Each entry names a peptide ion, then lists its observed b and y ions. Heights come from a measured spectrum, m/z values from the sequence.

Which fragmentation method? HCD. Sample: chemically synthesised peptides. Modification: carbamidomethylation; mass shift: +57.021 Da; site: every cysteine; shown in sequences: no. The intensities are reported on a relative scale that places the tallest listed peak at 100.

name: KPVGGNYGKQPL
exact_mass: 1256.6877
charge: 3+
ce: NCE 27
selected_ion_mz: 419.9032
x: [553.309,515.277,229.155,542.330,901.489,439.266,132.102,563.804,773.394,451.248,325.223,226.155,485.308,353.200,716.373,357.213,382.245,705.393,220.137,277.158,358.690,271.668]
height: [100,89,59,57,40,24,22,21,19,19,19,10,9,9,7,6,5,5,3,3,3,2]
assignment: ["b6","b10^2","y2","y5","b9","b5","y1","b11^2","b8","b9^2","b3","b2","y4","y6^2","b7","y3","b4","y6","b5^2","b6^2","b7^2","y5^2"]

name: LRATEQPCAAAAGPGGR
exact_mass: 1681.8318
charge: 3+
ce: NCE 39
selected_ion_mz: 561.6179
x: [699.378,514.273,443.236,656.347,585.310,571.320,727.385,386.215,887.415,984.468,350.193,175.119,442.277,193.611,398.719,289.162,270.192,956.462,286.164,478.735,1027.499,492.738,1098.536,222.122,341.230,549.772,232.140,1169.573]
height: [100,51,49,49,47,44,39,18,13,11,10,10,7,6,5,5,4,4,3,3,3,3,3,2,2,1,1,1]
assignment: ["b6","y6","y5","y8","y7","b5","y9","y4","y10","y11","b6^2","y1","b4","y4^2","b7^2","y3","b2","b8","b5^2","b8^2","b9","y11^2","b10","y5^2","b3","b10^2","y2","b11"]

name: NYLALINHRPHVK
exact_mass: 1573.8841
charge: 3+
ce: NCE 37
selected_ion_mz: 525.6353
x: [592.854,887.496,147.113,649.396,557.336,391.198,500.794,773.453,480.293,444.252,1000.580,278.114,636.394,246.181,1113.664,730.928,387.230,383.240,1184.701]
height: [100,66,64,46,40,33,32,31,30,26,26,24,23,12,8,7,7,6,5]
assignment: ["y10^2","y7","y1","y11^2","y9^2","b3","y8^2","y6","y4","y7^2","y8","b2","y5","y2","y9","y12^2","y6^2","y3","y10"]

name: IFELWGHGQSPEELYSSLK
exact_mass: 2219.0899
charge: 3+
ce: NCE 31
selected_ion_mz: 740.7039
x: [980.476,980.957,261.160,1054.010,859.413,390.202,915.955,1065.546,766.373,533.277,737.862,597.324,1337.658,434.261,1152.578,710.408,147.113,839.451,347.229,260.197,1155.558,968.494,503.286,1068.526,1280.637,576.793,1531.739,883.446,755.852,1474.717,689.366,578.283,691.330,1510.696,534.767]
height: [100,92,81,58,52,52,48,37,36,35,34,28,27,23,22,18,17,16,13,10,9,8,7,6,6,5,5,4,3,3,3,3,2,2,1]
assignment: ["y17^2","b17^2","b2","y18^2","y15^2","b3","y16^2","y9","y14^2","y9^2","y13^2","y5","y12","y4","y10","y6","y1","y7","y3","y2","b10","y8","b4","b9","y11","y10^2","y14","b7","b13^2","y13","b5","b10^2","b12^2","b13","b9^2"]

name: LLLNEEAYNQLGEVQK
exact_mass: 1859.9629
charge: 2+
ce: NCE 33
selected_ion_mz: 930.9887
x: [227.175,560.304,1149.590,1078.553,915.489,1278.632,673.388,1521.718,275.171,1407.675,374.240,801.446,583.345,147.113,1634.802,340.259]
height: [100,71,55,51,46,38,32,29,24,23,22,16,14,14,12,10]
assignment: ["b2","y5","y10","y9","y8","y11","y6","y13","y2","y12","y3","y7","b5","y1","y14","b3"]

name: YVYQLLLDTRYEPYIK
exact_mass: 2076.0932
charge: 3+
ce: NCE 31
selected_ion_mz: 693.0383
x: [907.988,762.427,263.139,147.113,705.885,826.456,535.287,520.313,957.522,260.197,649.343,649.356,1069.568,1184.595,1297.679]
height: [100,51,41,28,28,28,23,20,15,13,12,12,10,7,7]
assignment: ["y14^2","y12^2","b2","y1","y11^2","y13^2","y8^2","y4","y15^2","y2","y10^2","y5","y8","y9","y10"]

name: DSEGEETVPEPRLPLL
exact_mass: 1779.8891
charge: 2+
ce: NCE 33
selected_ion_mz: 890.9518
x: [934.572,708.477,342.239,1033.641,245.186,1134.688,132.102,518.173,389.130,203.066,1263.731,748.263,1392.773,647.216]
height: [100,44,16,11,10,10,10,6,5,5,4,4,3,3]
assignment: ["y8","y6","y3","y9","y2","y10","y1","b5","b4","b2","y11","b7","y12","b6"]